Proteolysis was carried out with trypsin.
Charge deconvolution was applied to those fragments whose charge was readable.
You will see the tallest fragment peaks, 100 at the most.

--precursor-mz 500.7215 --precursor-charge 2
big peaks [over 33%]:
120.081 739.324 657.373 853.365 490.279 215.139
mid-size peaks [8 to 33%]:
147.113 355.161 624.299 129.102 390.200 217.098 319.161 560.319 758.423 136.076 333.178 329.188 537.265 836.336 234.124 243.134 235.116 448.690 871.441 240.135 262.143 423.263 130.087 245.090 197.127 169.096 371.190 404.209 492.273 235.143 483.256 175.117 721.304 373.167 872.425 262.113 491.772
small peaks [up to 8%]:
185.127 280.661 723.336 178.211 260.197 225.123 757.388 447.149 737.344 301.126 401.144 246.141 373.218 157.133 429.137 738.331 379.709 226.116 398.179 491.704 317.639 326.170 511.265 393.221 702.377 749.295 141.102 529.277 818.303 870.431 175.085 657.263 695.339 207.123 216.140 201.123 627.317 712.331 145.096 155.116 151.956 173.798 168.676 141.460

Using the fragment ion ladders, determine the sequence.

Neutral mass 999.428 Da (precursor m/z 500.7215, 2+).

y ladder (C-terminus first), start = water + proton (19.018):
y1 147.113: +128.095 = K
y2 262.143: +115.030 = D
y3 319.161: +57.018 = G
y4 390.200: +71.039 = A
y5 537.265: +147.065 = F
y6 624.299: +87.034 = S
y7 739.324: +115.025 = D
y8 853.365: +114.041 = N
From the final y ion to the full peptide (MH+): 147.07 = F

FNDSFAGDK, calculated mass 999.430 Da, is the peptide that was matched.

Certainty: high, 99%
Fragment assignments: {"120.081": "immonium F", "129.102": "y1-H2O", "130.087": "y1-NH3", "147.113": "y1", "234.124": "a2", "245.090": "b2-NH3", "262.143": "y2", "319.161": "y3", "373.167": "y4-NH3", "390.200": "y4", "447.149": "b4-NH3", "537.265": "y5", "624.299": "y6", "721.304": "b7-H2O", "739.324": "y7", "836.336": "b8-H2O", "853.365": "y8"}